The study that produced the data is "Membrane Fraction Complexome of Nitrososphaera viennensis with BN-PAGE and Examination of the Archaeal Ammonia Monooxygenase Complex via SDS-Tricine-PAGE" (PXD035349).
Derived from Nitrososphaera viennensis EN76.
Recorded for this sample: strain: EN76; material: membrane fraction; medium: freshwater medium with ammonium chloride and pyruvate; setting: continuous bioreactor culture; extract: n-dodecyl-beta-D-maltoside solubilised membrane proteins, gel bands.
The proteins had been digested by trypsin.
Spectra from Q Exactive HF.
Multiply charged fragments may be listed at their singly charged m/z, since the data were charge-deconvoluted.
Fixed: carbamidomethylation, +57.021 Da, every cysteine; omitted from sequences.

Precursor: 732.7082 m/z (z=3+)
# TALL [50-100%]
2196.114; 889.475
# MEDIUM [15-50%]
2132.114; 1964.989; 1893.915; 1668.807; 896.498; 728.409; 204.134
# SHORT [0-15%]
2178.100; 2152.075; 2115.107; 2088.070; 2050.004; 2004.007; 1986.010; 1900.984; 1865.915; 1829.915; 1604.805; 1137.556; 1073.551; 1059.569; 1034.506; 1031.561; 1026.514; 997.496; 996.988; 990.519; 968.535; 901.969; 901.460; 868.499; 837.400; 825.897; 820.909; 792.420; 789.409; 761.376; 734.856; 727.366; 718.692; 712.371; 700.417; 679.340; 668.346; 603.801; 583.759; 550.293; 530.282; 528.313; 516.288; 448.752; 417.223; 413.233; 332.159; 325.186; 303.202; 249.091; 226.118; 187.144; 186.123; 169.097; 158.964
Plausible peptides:
#1 YPRPTLPAYM(ox)TPIEPQVGK + a sodium ion in place of a proton (+21.982 Da) (site open) 90%
Protein: Ammonia-monooxygenase subunit A (amoA, F4N9Y5)
Residues: 156-174
Organism: Nitrososphaera viennensis
Observed mass: 2195.103 Da
Peaks accounted for: 2196.114 [parent], 889.475 [y8], 896.498 [b8], 1668.807 [b14], 1893.915 [b16], 728.409 [b6], 204.134 [y2], 528.313 [y5], 1829.915 [b16-CH4SO], 990.519 [y9], 1604.805 [b14-CH4SO], 868.499 [a8], 303.202 [y3], 1059.569 [b9], 448.752 [b8^2+], 1986.010 [b18-CH4SO], 1865.915 [a16], 1073.551 [y10-CH4SO], 2050.004 [b18], 603.801 [b10^2+], 997.496 [b17^2+ isotope], 530.282 [b9^2+], 1137.556 [y10], 226.118 [int. PQ], 186.123 [y2-H2O], 734.856 [y13^2+], 413.233 [b7^2+], 249.091 [int. M(ox)T], 996.988 [b17^2+], 1031.561 [a9], 679.340 [y6], 700.417 [a6], 417.223 [b3], 325.186 [int. PQV], 169.097 [int. PA], 825.897 [b14-H2O^2+], 792.420 [y7], 332.159 [int. PAY]